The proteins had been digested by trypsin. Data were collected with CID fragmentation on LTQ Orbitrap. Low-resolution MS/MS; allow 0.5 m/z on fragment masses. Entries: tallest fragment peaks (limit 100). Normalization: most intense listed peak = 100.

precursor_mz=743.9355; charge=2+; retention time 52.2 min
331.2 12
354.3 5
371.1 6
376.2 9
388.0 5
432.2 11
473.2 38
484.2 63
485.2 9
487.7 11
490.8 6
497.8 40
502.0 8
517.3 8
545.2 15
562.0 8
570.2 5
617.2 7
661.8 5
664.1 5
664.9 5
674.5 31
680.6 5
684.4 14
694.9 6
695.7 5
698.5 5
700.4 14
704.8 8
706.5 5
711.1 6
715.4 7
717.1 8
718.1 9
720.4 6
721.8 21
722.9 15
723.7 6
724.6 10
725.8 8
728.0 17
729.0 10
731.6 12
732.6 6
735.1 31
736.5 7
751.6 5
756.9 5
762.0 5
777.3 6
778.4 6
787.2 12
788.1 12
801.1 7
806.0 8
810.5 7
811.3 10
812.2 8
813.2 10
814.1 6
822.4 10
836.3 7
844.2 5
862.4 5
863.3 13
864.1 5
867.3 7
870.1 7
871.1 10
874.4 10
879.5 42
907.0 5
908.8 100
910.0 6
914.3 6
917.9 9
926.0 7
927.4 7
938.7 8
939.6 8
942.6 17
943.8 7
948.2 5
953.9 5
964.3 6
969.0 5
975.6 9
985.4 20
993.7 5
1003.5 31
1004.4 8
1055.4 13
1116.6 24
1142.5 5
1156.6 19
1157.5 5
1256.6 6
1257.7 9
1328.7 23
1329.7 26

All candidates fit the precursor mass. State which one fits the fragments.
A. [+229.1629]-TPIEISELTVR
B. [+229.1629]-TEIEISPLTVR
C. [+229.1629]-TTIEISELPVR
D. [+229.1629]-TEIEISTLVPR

Which one? C, [+229.1629]-TTIEISELPVR. How many b and y ions does each candidate match? 5 for A, 3 for B, 15 for C and 7 for D.

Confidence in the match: 0.99
Assigned peaks: b1 (331.2), y3 (371.1), b2 (432.2), y4 (484.2), y4 iso1 (485.2), a3 (517.3), b3 (545.2), b4 (674.5), y6 (700.4), prec-H2O 2+ (735.1), y7 (813.2), y7 iso1 (814.1), b6 (874.4), y8 (942.6), y8 iso1 (943.8), b7-H2O (985.4), b7 (1003.5), b7 iso1 (1004.4), y9 (1055.4), b8 (1116.6), y10 (1156.6), y10 iso1 (1157.5)